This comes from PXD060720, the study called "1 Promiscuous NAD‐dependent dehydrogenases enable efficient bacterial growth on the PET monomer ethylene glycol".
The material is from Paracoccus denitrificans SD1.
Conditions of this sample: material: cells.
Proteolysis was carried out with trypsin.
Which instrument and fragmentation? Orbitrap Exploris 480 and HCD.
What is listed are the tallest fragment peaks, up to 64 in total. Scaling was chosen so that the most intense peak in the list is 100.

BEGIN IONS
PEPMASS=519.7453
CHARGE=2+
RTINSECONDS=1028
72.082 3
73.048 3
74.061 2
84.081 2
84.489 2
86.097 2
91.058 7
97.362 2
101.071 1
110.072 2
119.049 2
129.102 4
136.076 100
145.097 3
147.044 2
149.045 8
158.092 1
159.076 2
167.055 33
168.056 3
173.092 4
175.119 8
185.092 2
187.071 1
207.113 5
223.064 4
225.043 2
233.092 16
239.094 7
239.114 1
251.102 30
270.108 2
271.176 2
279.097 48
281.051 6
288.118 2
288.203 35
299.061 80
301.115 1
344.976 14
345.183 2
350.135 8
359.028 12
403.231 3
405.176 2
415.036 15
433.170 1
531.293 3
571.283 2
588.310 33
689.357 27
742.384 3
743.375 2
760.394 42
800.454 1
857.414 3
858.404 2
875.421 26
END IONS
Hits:
* YDATGQDLR	99%
Cleavages seen: 8 of 8
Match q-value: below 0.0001
Precursor neutral mass: 1037.476 Da
Order taken from the database: none
Peak annotations: 74.061 is Imm-T | 86.097 is Imm-L/I | 101.071 is Imm-Q | 136.076 is Imm-Y | 145.097 is internal AT-CO | 158.092 is y1-NH3 | 159.076 is internal TG | 173.092 is internal AT | 175.119 is y1 | 187.071 is internal DA | 251.102 is a2 | 270.108 is internal DAT-H2O | 271.176 is y2-NH3 | 279.097 is b2 | 288.118 is internal DAT | 288.203 is y2 | 301.115 is internal GQD | 345.183 is y6^2 | 350.135 is b3 | 403.231 is y3 | 433.170 is b4-H2O | 531.293 is y4 | 571.283 is y5-NH3 | 588.310 is y5 | 689.357 is y6 | 742.384 is y7-H2O | 743.375 is y7-NH3 | 760.394 is y7 | 857.414 is y8-H2O | 875.421 is y8